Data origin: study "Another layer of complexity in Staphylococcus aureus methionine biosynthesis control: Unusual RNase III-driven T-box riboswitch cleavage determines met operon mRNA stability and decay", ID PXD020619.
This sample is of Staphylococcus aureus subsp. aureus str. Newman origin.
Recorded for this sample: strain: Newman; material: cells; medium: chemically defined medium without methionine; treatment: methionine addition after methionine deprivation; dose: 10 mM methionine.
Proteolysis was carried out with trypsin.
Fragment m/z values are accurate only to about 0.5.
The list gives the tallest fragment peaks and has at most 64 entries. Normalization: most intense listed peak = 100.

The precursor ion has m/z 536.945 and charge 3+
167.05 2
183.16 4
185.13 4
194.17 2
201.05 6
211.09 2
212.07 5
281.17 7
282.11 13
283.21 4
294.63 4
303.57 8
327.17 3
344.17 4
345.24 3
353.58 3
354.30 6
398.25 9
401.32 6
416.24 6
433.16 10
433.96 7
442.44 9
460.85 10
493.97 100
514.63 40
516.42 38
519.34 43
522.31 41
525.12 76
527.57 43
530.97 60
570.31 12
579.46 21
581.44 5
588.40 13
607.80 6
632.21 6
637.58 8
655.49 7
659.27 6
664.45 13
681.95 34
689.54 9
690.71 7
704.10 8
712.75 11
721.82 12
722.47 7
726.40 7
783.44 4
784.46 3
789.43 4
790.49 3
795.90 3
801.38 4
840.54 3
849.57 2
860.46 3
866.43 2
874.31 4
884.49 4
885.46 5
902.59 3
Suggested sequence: EVGR(+10)EYGTTTGR(+10)PR(+10) (firm)
Mods: a heavy SILAC label on R4, a heavy SILAC label on R12 and a heavy SILAC label on R14
Calculated monoisotopic mass: 1607.8158 Da
Share of listed intensity explained: 42%
Bonds covered: 6 of 13
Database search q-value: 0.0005
Organism: Staphylococcus aureus
Fragment matches:
185.13,y1
201.05,a2
211.09,b2-H2O
282.11,y2
401.32,b7++
433.16,y8++
493.97,y13+++ or b9-NH3++
514.63,y9++
530.97,p-H2O+++
570.31,y10-H2O++
579.46,y10++
588.40,y5-H2O
664.45,b12++
689.54,y6-H2O
704.10,b13-H2O++
712.75,b13++
726.40,b6-H2O
801.38,b7